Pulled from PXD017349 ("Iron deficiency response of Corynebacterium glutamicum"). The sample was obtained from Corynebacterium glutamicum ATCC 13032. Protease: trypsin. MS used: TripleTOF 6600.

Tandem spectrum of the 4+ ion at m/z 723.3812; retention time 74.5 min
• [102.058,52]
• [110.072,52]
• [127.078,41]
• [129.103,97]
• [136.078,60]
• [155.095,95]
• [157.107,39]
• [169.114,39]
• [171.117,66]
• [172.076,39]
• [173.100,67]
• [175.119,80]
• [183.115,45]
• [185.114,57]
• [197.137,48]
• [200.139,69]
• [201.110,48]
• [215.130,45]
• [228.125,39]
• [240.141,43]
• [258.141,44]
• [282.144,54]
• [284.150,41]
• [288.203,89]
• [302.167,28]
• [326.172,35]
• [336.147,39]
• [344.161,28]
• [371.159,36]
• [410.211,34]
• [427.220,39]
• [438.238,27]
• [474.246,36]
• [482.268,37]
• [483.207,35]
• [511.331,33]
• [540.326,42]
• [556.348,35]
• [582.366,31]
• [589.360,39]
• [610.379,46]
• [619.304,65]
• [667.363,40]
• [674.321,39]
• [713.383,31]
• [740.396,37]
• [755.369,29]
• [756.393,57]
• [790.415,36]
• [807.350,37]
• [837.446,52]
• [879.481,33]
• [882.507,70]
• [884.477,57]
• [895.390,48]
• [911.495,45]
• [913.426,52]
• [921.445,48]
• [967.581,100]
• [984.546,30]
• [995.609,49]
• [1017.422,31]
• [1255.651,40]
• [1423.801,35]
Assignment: RVGLIATNGLIEADIYGNVNSTNVSGSR 60%; or something else 40%
Explained peaks: y1 +R 175.12, y6 619.30, y9 +NST 921.45, b9 882.51, b10 +L 995.61, b14 1423.80, imm Y 136.08